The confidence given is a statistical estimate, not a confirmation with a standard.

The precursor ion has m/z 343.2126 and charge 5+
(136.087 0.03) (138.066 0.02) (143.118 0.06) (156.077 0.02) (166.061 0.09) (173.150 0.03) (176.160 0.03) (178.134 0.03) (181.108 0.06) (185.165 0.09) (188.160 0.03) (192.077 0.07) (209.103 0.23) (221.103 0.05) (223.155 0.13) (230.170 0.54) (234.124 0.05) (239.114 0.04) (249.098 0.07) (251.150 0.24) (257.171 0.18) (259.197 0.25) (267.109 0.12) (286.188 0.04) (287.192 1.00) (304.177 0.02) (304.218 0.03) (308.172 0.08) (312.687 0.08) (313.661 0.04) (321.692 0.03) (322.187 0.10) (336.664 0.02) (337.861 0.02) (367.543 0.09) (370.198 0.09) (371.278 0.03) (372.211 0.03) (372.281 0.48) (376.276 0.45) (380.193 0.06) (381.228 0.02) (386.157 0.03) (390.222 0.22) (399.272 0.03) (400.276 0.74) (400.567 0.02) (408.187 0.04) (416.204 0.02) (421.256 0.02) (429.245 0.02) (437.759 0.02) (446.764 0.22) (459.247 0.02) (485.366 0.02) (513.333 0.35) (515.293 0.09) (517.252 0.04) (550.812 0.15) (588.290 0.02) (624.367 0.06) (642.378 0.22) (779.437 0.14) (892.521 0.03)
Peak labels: {"y1": 376.276, "y2": 513.333, "y2^2+": 257.171, "y3": 642.378, "y3^2+": 321.692, "y4": 779.437, "y4^2+": 390.222, "y5": 892.521, "y5^2+": 446.764, "y6^2+": 515.293, "y7^2+": 550.812, "y7^3+": 367.543, "b1": 287.192, "b2": 400.276, "y3-18": 624.367, "y3-18^2+": 312.687, "y5-18^2+": 437.759, "a1": 259.197, "a2": 372.281, "a3": 485.366, "AH-28 internal": 181.108, "AH internal": 209.103, "HL-28 internal": 223.155, "HE-28 internal": 239.114, "HE-18 internal": 249.098, "HL internal": 251.150, "HE internal": 267.109, "VAH internal": 308.172, "AHL internal": 322.187, "LHE internal": 380.193, "LVAH internal": 421.256, "AHLH internal": 459.247, "HLHE internal": 517.252, "whole tag": 230.170}
Top hit: [TMT6plex]-GLLVAHLHEHK[TMT6plex]
Posterior probability: 0.99
Lower-ranked matches: n/a
Modified residues: a TMT 6/10/11-plex tag on the N-terminus and a TMT 6/10/11-plex tag on K11
Intensity explained: 85%
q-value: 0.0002
Protein's organism: Homo sapiens
Stretches of unproven order: L3-V4

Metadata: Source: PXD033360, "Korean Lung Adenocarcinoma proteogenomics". The sample was prepared from Homo sapiens. Experimental condition: material: lung tissue; clinical group: never-smoker lung adenocarcinoma without EGFR or ALK alteration; extract: tryptic peptides, high-pH reversed-phase fraction, global proteome; fraction: 21. Proteolytic enzyme: trypsin. Peptides were fragmented with HCD and the spectra were recorded on Q Exactive.